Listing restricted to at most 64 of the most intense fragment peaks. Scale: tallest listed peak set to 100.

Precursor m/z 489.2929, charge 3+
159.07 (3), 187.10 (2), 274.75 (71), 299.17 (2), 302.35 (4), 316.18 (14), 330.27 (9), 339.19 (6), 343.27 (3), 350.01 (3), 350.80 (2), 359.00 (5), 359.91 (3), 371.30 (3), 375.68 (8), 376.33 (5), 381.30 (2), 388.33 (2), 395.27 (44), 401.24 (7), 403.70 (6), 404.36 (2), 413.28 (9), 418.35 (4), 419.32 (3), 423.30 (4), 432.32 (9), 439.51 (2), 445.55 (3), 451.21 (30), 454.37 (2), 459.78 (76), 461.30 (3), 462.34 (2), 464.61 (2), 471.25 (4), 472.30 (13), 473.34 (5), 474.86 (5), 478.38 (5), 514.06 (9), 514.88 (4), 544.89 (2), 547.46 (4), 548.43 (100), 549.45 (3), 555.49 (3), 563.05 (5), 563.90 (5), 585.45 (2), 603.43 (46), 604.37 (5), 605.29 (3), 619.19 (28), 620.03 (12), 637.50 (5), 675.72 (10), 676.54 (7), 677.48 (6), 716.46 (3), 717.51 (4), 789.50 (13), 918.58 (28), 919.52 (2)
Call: [+304.2071]-NALWEPK[+304.2071] (very strong, 98%)
Modifications: a TMTpro tag on the N-terminus and a TMTpro tag on K7
Chemical formula: C56[13C]14H110N12[15N]4O17
Protein match: Nuclear nucleic acid-binding protein C1D (C1D, Q13901)
Precursor neutral mass: 1464.857 Da
Order taken from the database: N1-L3, P6-K7
Peak identities: 159.07: W immonium | 274.75: y2++ | 395.27: b4++ | 432.32: y4++ | 451.21: y1 or b5-H2O++ | 459.78: b5++ | 472.30: b2-H2O | 548.43: y2 | 549.45: y2 isotope | 603.43: b3 | 604.37: b3 isotope | 789.50: b4 | 918.58: b5 | 919.52: b5 isotope

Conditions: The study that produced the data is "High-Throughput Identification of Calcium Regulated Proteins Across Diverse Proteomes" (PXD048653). The material is from Homo sapiens. Experimental condition: strain: HEK293T; material: cell lysate, soluble fraction after heating; treatment: thermal gradient 42-62 °C (PISA); fraction: 2. Digested with trypsin. Instrument = Orbitrap Eclipse; fragmentation = CID. Fragment m/z values are accurate only to about 0.5.